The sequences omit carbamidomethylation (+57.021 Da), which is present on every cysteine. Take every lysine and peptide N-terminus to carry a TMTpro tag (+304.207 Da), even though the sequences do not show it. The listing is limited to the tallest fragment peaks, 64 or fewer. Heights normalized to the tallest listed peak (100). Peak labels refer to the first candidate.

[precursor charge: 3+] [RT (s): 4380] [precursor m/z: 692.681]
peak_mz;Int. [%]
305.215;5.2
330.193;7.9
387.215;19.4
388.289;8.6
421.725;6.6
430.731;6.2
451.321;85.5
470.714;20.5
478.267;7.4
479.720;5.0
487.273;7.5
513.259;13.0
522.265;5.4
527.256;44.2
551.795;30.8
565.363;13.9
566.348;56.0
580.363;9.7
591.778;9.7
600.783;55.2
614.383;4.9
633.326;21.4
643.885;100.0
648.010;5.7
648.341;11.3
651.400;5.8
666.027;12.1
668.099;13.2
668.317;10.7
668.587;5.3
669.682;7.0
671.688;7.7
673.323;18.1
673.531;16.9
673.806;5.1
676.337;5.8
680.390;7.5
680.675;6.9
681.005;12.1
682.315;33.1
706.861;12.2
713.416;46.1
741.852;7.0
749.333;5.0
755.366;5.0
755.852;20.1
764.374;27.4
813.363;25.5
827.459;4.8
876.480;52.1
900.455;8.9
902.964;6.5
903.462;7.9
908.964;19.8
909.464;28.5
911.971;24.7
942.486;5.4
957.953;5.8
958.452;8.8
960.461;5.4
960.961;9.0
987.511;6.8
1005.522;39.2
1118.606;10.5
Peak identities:
m/z 451.321: y1 +K
m/z 566.348: y2 +D
m/z 713.416: y3 +F
m/z 876.480: y4 +Y
m/z 1005.522: y5 +E
m/z 1118.606: y6 +I
m/z 479.720: b5²⁺
m/z 600.783: b7²⁺ +IE
m/z 682.315: b8²⁺ +Y
m/z 755.852: b9²⁺ +F
m/z 813.363: b10²⁺ +D
m/z 987.511: y5-H2O
m/z 330.193: b3-H3PO4²⁺
m/z 387.215: b4-H3PO4²⁺
m/z 430.731: b5-H3PO4²⁺
m/z 470.714: b5-H2O²⁺
m/z 487.273: b6-H3PO4²⁺
m/z 527.256: b6-H2O²⁺
m/z 551.795: b7-H3PO4²⁺
m/z 591.778: b7-H2O²⁺
m/z 633.326: b8-H3PO4²⁺
m/z 673.806: b8-NH3²⁺
m/z 706.861: b9-H3PO4²⁺
m/z 764.374: b10-H3PO4²⁺
m/z 305.215: cleaved tag
Best hit: RES[Phospho]NSIEYFDK
Probability: 0.98
Other possibilities: none close
Calculated monoisotopic mass: 2075.0222 Da
Explained intensity: 58%
Bond coverage: 6 of 10
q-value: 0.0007
Protein: Vacuolar protein sorting-associated protein 9, putative (PF3D7_0815800, Q8IAZ5)
Protein positions: 371-381
Taxon: Plasmodium falciparum
Neutral mass: 2075.021 Da

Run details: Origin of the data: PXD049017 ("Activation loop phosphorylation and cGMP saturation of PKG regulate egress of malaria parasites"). This one is from Plasmodium falciparum 3D7. Conditions of this sample: strain: 3D7; material: schizonts; treatment: compound 2 for 2 h then washout for 15 min; extract: phosphopeptides (SMOAC TiO2 and Fe-NTA), high pH reversed-phase fraction; tmt mix: PKG-GFP control, pkg T695A and pkg T695E lines (rapamycin treated), 3 biological x 2 technical replicates; fraction: 4. enzyme=trypsin. MS2 spectra: CID, acquired on Orbitrap Eclipse.